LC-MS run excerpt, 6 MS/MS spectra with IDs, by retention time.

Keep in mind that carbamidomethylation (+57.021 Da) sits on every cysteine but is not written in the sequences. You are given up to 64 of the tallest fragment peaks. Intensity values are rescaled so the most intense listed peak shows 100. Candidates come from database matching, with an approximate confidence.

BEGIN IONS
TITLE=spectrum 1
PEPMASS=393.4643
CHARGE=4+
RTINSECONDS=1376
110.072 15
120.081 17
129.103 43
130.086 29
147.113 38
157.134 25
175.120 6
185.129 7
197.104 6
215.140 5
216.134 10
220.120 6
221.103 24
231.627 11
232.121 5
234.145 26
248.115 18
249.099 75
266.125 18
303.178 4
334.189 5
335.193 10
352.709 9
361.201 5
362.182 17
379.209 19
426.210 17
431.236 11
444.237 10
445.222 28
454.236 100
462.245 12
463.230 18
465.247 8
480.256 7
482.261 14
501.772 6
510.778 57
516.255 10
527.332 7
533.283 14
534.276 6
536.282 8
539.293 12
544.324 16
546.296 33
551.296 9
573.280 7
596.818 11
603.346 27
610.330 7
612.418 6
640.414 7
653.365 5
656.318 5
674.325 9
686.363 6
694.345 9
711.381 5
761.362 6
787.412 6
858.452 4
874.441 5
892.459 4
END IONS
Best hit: QHITALGRPDFTSK, 0.99
Matched intensity: 73% | From protein: Ribonuclease E (rne, A0A6L9JLK5) | Organism: Photorhabdus laumondii | Observed mass: 1569.828 Da
What each peak is: 454.236: y8 2+; 249.099: b2-NH3; 510.778: y9 2+; 129.103: y1-H2O; 147.113: y1; 546.296: y10 2+; 130.086: y1-NH3; 234.145: y2; 157.134: AL-CO internal; 379.209: b3; 266.125: b2; 463.230: b4-NH3; 248.115: b2-H2O; 426.210: GRPD internal; 362.182: b3-NH3; 120.081: F immonium; 110.072: H immonium; 533.283: b5-H2O; 482.261: y4; 462.245: b4-H2O; 231.627: b4-H2O 2+; 596.818: y11 2+; 516.255: RPDF internal; 335.193: y3; 216.134: y2-H2O; 551.296: b5; 694.345: y6; 185.129: AL internal; 480.256: b4; 501.772: y9-H2O 2+; 361.201: b7 2+; 232.121: b4-NH3 2+; 215.140: IT internal; 653.365: y12 2+
Probable co-eluting peptide: HVDLATLQQR (3+, m/z 394.22): 175.120: y1; 303.178: y2; 431.236: y3; 465.247: b4; 536.282: b5; 544.324: y4

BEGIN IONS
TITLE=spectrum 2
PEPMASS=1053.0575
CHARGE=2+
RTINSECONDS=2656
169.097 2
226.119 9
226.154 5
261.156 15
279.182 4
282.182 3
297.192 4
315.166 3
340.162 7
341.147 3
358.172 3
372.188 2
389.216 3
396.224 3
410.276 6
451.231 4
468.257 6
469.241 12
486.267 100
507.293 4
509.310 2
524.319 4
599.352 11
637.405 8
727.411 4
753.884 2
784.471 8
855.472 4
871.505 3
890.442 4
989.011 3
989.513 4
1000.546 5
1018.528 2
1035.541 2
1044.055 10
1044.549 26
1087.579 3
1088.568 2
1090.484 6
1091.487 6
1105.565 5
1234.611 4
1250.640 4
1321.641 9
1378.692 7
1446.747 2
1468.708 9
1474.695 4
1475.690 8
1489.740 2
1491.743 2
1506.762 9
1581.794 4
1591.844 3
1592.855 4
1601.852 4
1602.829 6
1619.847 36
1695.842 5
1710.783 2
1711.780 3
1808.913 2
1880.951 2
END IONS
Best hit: KPALNLFSESYQQLPQNK, 0.99
Matched intensity: 87% | From protein: Glucose-6-phosphate 1-dehydrogenase (zwf, A0A6L9JL69) | Organism: Photorhabdus laumondii | Observed mass: 2104.100 Da
What each peak is: 486.267: y4; 1619.847: b14; 1044.549: prec-NH3 2+; 261.156: y2; 469.241: y4-NH3; 599.352: y5; 1044.055: prec-H2O 2+; 1321.641: y11; 1468.708: y12; 1506.762: b13; 226.119: PQ internal; 784.471: b7; 637.405: b6; 340.162: PQN internal; 1378.692: b12; 1602.829: b14-NH3; 410.276: b4; 468.257: y4-H2O; 1000.546: b9; 1105.565: y9; 1695.842: y14; 226.154: b2; 1250.640: b11; 989.513: y17 2+ isotope; 507.293: b5-NH3; 1581.794: y13; 727.411: y6; 1234.611: y10; 1592.855: a14 isotope; 524.319: b5; 855.472: y7; 297.192: b3; 279.182: b3-H2O; 1591.844: a14; 282.182: PAL internal; 1087.579: b10; 989.011: y17 2+; 389.216: y3; 396.224: PALN internal; 871.505: b8; 1018.528: y8; 1088.568: b10 isotope; 372.188: y3-NH3; 509.310: PALNL internal; 1489.740: b13-NH3; 1808.913: y15; 169.097: PA internal; 753.884: b13 2+

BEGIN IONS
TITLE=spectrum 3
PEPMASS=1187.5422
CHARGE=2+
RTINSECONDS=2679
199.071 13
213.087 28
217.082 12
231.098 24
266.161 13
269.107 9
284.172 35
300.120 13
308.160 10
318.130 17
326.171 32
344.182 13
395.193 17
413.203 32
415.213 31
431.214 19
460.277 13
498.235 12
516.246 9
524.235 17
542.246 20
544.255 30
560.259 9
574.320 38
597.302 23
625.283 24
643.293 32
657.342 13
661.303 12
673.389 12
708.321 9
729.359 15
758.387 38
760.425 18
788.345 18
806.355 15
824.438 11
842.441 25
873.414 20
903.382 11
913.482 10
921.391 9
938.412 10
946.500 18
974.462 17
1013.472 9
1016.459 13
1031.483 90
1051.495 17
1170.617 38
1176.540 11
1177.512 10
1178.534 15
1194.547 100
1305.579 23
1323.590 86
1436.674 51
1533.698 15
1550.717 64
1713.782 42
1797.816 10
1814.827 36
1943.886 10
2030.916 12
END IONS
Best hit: ETLSETYNLEYGTDTLEMHK, 0.99
Matched intensity: 76% | From protein: Adenine phosphoribosyltransferase (apt, Q7N0N9) | Organism: Photorhabdus laumondii | Observed mass: 2373.070 Da
What each peak is: 1194.547: y10; 1031.483: y9; 1323.590: y11; 1550.717: y13; 1436.674: y12; 1713.782: y14; 758.387: y6; 1814.827: y15; 284.172: y2; 413.203: b4-H2O; 326.171: b3-H2O; 643.293: b6-H2O; 415.213: y3; 544.255: y4; 213.087: b2-H2O; 231.098: b2; 1305.579: y11-H2O; 542.246: b5-H2O; 873.414: y7; 431.214: b4; 974.462: y8; 318.130: SET internal; 1051.495: b9; 806.355: b7-H2O; 1533.698: y13-NH3; 1178.534: prec-H2O 2+; 300.120: SET-H2O internal; 199.071: SE-H2O internal; 266.161: y2-H2O; 344.182: b3; 657.342: y5; 2030.916: y17; 217.082: SE internal; 661.303: b6; 1176.540: y10-H2O; 1177.512: y10-NH3; 1797.816: y15-NH3; 1943.886: y16; 938.412: b8; 269.107: MH internal; 560.259: b5; 921.391: b8-NH3; 1013.472: y9-H2O

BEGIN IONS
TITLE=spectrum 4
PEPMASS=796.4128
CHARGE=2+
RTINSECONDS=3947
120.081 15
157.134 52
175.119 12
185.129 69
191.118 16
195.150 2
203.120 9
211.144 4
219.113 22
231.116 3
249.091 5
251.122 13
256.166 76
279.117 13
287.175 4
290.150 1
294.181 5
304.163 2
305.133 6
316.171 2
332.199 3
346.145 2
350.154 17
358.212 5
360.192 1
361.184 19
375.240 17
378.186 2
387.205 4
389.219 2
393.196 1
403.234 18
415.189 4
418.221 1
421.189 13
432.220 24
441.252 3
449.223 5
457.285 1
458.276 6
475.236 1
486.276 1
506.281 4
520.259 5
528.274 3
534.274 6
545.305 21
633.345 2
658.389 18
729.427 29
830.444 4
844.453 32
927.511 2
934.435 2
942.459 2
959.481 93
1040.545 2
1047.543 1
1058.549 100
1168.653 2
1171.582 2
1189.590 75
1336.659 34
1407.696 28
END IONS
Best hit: AIAFMVDDALLAGER, 0.99
Matched intensity: 91% | From protein: Glutamate/aspartate ABC transporter substrate-binding protein (GPY51_11870, A0A6L9JJC4) | Organism: Photorhabdus laumondii | Observed mass: 1590.811 Da
What each peak is: 1058.549: y10; 959.481: y9; 256.166: b3; 1189.590: y11; 185.129: b2; 157.134: a2; 1336.659: y12; 844.453: y8; 729.427: y7; 1407.696: y13; 432.220: y4; 219.113: AF internal; 545.305: y5; 361.184: y3; 658.389: y6; 403.234: b4; 375.240: a4; 350.154: AFM internal; 191.118: AF-CO internal; 120.081: F immonium; 251.122: FM-CO internal; 279.117: FM internal; 175.119: y1; 203.120: MV-CO internal; 534.274: b5; 449.223: AFMV internal; 506.281: a5; 415.189: DDAL internal; 332.199: IAF internal; 231.116: MV internal; 528.274: y5-NH3; 934.435: b9; 1040.545: y10-H2O; 346.145: MVD internal; 633.345: b6; 942.459: y9-NH3; 378.186: FMV internal; 1171.582: y11-H2O; 304.163: y2

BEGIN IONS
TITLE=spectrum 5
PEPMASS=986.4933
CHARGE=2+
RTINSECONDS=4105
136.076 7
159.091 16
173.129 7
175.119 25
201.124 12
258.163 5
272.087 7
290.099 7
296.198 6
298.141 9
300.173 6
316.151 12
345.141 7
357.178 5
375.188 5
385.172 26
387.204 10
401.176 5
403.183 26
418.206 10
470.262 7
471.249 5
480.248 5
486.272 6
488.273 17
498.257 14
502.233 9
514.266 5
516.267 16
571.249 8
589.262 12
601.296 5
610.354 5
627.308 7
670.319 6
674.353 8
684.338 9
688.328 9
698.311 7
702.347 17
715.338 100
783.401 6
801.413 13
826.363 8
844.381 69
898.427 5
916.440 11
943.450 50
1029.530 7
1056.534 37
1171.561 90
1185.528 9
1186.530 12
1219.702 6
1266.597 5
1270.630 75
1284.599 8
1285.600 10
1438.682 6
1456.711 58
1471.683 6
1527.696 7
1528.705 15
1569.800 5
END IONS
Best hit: LSDSLWVDLVEPAEQDR, 0.90
Matched intensity: 83% | From protein: Magnesium transport protein CorA (corA, Q7MYP0) | Organism: Photorhabdus laumondii | Observed mass: 1970.972 Da
What each peak is: 715.338: y6; 1171.561: y10; 1270.630: y11; 844.381: y7; 1456.711: y12; 943.450: y8; 1056.534: y9; 385.172: b4-H2O; 403.183: b4; 175.119: y1; 488.273: a5; 702.347: b6; 516.267: b5; 159.091: W immonium; 498.257: b5-H2O; 801.413: b7; 316.151: b3; 201.124: b2; 916.440: b8; 387.204: SLW internal; 418.206: y3; 298.141: b3-H2O; 502.233: DSLW internal; 684.338: b6-H2O; 674.353: a6; 826.363: y7-H2O; 627.308: y11-NH3 2+; 290.099: SDS internal; 272.087: SDS-H2O internal; 698.311: y6-NH3; 1029.530: b9; 173.129: a2; 783.401: b7-H2O; 300.173: LW internal; 486.272: SLWV internal; 1569.800: y13; 514.266: LWVD internal; 401.176: y3-NH3; 375.188: a4; 898.427: b8-H2O

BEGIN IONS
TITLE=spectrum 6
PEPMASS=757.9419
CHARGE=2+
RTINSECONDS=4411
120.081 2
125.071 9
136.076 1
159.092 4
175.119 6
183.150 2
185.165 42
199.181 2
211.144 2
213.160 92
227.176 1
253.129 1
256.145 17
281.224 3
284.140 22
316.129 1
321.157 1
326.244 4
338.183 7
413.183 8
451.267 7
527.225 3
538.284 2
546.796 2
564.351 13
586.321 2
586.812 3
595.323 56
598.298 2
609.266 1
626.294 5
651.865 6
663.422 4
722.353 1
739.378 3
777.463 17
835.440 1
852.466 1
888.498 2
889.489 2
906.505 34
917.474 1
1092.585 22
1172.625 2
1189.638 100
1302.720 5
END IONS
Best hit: VLIPWENVLIYR, 0.99
Matched intensity: 96% | From protein: 4-hydroxyphenylacetate 3-monooxygenase, oxygenase component (hpaB, A0A6L9JNE8) | Organism: Photorhabdus laumondii | Observed mass: 1513.869 Da
What each peak is: 1189.638: y9; 213.160: b2; 595.323: y9 2+; 185.165: a2; 906.505: y7; 1092.585: y8; 284.140: PW internal; 256.145: PW-CO internal; 777.463: y6; 564.351: y4; 413.183: PWE internal; 338.183: y2; 451.267: y3; 651.865: y10 2+; 175.119: y1; 626.294: PWENV internal; 1302.720: y10; 159.092: W immonium; 326.244: b3; 663.422: y5; 739.378: PWENVL internal; 527.225: PWEN internal; 586.812: y9-NH3 2+; 538.284: y8-NH3 2+; 546.796: y8 2+; 211.144: IP internal; 199.181: LI-CO internal; 183.150: IP-CO internal; 889.489: y7-H2O isotope; 888.498: y7-H2O; 586.321: y9-H2O 2+; 852.466: b7; 136.076: Y immonium; 316.129: WE internal; 321.157: y2-NH3; 227.176: LI internal; 835.440: b7-NH3

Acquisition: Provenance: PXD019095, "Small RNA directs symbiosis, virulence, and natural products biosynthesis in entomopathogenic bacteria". Organism of origin: Photorhabdus laumondii. The protein sample was treated with trypsin for digestion. The instrument used was Q Exactive.